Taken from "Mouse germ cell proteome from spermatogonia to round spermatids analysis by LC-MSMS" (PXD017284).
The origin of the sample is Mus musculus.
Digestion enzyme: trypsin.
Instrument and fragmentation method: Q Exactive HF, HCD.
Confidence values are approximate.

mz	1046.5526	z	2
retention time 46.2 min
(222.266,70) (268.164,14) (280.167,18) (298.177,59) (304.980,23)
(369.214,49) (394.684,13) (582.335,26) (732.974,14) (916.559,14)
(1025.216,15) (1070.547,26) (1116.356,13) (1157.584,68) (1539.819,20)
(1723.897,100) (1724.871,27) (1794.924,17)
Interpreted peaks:
582.34	y_6
1070.55	y_12
1157.58	y_13
1539.82	y_17
1723.90	y_19
1794.92	y_20
298.18	b_3
369.21	b_4
280.17	b_3-H2O
268.16	internal PVA
Proposed peptides:
* TPVAPSPTALSGTTSAAPAAPAR	90%
PTMs: none
Precursor error: -2.6 ppm
Matched intensity: 68%
Cleavages seen: 6 of 22
Source protein: Zinc finger protein 574 (Znf574, Q8BY46)
Position in protein: 716-738
Residues whose order the peaks leave open: T1-V3, P5-S6, P7-L10, G12-A17, P18-R23